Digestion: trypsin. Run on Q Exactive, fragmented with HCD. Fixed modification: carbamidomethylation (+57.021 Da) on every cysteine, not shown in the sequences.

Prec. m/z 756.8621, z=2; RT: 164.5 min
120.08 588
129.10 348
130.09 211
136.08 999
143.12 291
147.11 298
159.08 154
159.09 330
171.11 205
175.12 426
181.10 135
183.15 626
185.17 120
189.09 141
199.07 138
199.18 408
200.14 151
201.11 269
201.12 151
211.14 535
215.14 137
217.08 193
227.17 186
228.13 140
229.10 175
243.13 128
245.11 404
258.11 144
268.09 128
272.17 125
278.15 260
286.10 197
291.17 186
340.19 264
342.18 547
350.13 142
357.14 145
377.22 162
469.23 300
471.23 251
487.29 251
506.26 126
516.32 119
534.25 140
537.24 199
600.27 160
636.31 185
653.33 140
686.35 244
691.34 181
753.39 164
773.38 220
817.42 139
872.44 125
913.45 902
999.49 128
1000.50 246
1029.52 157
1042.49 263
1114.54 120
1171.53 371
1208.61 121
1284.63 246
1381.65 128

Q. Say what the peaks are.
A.
| m/z | ion |
|---|---|
| 147.11 | y1+ |
| 278.15 | y2+ |
| 377.22 | y3+ |
| 506.26 | y4+ |
| 653.33 | y5+ |
| 913.45 | y7+ |
| 1042.49 | y8+ |
| 1171.53 | y9+ |
| 1284.63 | y10+ |
| 1381.65 | y11+ |
| 691.34 | y11++ |
| 229.10 | b2+ |
| 342.18 | b3+ |
| 471.23 | b4+ |
| 600.27 | b5+ |
| 129.10 | y1-H2O+ |
| 130.09 | y1-NH3+ |
| 636.31 | y5-NH3+ |
| 201.11 | a2+ |
| 183.15 | internal PL-CO |
| 211.14 | internal PL |
| 215.14 | internal LE-CO |
| 243.13 | internal LE |
| 340.19 | internal PLE |
| 469.23 | internal PLEE |
| 537.24 | internal EPYF |
| 120.08 | imm(F) |
| 136.08 | imm(Y) |

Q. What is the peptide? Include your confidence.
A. MPLEEPYFEVMK [secure]

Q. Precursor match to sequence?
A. Error in ppm: +3.7 (calculated m/z 756.8593).

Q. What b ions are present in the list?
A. b2, b3, b4 and b5.